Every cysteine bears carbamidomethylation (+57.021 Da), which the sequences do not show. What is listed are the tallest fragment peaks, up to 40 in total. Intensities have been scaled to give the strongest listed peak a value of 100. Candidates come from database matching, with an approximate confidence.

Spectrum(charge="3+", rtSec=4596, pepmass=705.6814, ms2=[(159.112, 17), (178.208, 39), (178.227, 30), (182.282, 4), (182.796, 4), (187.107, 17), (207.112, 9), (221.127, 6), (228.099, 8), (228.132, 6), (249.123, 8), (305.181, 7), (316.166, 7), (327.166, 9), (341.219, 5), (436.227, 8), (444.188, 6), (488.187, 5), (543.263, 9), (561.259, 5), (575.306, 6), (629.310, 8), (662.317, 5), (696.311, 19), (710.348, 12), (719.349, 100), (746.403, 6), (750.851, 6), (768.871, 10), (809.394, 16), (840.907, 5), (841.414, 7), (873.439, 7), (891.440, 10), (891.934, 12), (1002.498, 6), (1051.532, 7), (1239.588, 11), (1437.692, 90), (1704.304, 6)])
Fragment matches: 159.112 is a2, 187.107 is b2, 221.127 is int. FT-28, 249.123 is int. FT, 305.181 is y3, 316.166 is b3-18, 436.227 is y4, 561.259 is b6-18, 629.310 is int. PTGMK(gg), 662.317 is y11-17^2+, 696.311 is y6, 710.348 is y12-18^2+, 719.349 is y12^2+, 768.871 is y13^2+, 809.394 is y7, 840.907 is y15^2+, 841.414 is y15^2+ isotope, 891.440 is y16^2+, 891.934 is y16^2+ isotope, 1051.532 is y8, 1239.588 is y10, 1437.692 is y12
Best candidate: VSFTGSVPTGMK(gg)IMEMSAK (prob. 0.99)
Formula: C90H151N23O29S3 | Calculated monoisotopic mass: 2114.0210 Da | Share of listed intensity explained: 70% | Cleavages seen: 11 of 18 | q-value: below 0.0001 | Source protein: 4-trimethylaminobutyraldehyde dehydrogenase (ALDH9A1, P49189) | Protein's organism: Homo sapiens | Precursor neutral mass: 2114.022 Da | Residues the ladder does not order: V1-S2, G5-S6, P8-T9, G10-M11, M14-E15, S17-K19

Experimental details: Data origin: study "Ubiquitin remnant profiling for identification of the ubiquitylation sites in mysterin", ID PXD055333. Species of origin: Homo sapiens. Experimental condition: strain: HEK293T; material: cells; genotype: mysterin RING finger mutant (H4014N) overexpression; extract: K-ε-GG ubiquitin remnant peptide enrichment. Enzyme: trypsin. Mass spectrometer: Orbitrap Fusion Lumos. Fragmentation method: HCD.